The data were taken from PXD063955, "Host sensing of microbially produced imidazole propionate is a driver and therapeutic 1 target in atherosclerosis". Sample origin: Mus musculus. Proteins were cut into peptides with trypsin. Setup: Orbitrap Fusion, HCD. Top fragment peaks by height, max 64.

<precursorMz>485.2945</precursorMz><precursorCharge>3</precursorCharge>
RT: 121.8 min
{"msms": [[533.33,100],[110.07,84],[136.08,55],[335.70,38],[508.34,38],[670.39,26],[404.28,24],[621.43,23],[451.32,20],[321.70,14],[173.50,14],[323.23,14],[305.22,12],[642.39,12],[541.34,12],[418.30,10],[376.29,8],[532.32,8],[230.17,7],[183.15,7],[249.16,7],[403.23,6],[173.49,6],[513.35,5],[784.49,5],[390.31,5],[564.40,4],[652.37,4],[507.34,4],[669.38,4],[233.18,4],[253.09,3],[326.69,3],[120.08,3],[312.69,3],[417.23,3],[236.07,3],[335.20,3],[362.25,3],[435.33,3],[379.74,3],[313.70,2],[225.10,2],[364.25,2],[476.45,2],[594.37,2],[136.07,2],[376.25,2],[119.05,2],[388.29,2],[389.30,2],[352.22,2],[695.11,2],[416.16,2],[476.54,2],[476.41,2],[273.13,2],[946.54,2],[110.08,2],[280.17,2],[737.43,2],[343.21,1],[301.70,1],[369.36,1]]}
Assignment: (tmtpro)-IDHYLGK(tmtpro)
Certainty: confident, 99%
Calculated mass: 1452.8586 Da
Mass error: +2.1 ppm
Backbone bonds with an ion: 6 of 6
Source protein: Glucose-6-phosphate 1-dehydrogenase X (G6pdx, Q00612)
Protein's organism: Mus musculus
Order not shown by the fragments: none
Peak labels: imm. H at 110.07, imm. Y at 136.08, DH-CO internal at 225.10, DH internal at 253.09, whole tag at 305.22, b3-H2O²⁺ at 326.69, b3²⁺ at 335.70, a1 at 390.31, DHY internal at 416.16, b4²⁺ at 417.23, b1 at 418.30, y1 at 451.32, y2 at 508.34, b2 at 533.33, y3 at 621.43, a3 at 642.39, b3-H2O at 652.37, b3 at 670.39, y4 at 784.49, b5 at 946.54